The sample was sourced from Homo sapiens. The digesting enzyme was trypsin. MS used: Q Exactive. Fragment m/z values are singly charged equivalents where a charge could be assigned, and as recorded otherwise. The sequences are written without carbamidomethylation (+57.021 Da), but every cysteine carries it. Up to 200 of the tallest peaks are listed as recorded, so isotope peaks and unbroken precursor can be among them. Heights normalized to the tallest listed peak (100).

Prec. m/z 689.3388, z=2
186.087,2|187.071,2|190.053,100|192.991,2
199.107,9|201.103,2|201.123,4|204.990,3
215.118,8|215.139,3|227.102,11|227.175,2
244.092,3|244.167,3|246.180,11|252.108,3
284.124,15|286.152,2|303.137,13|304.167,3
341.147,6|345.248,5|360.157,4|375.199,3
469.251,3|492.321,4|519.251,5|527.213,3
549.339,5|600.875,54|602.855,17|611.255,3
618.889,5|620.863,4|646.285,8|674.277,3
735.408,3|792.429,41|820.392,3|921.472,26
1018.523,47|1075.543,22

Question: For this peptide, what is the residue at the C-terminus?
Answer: Lysine, symbol K.

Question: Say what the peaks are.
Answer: 246.180 y2 +VK, 345.248 y3 +V, 492.321 y4 +F, 549.339 y5 +G, 735.408 y7 +GE, 792.429 y8 +G, 921.472 y9 +E, 1018.523 y10 +P, 1075.543 y11 +G, 190.053 b1 +[Acetyl]-M[Oxidation], 303.137 b2 +L, 360.157 b3 +G, 187.071 int. EG, 199.107 int. PE-28, 227.102 int. PE, 244.092 int. EGG, 284.124 int. GPE, 304.167 int. GFV, 341.147 int. GPEG, 527.213 int. PEGGEG

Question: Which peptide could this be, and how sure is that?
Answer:
- [Acetyl]-M[Oxidation]LGPEGGEGFVVK (almost certain, 99%)

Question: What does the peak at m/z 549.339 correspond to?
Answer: m/z 549.339 is y5: the last 5 residues (GFVVK), charge 1+.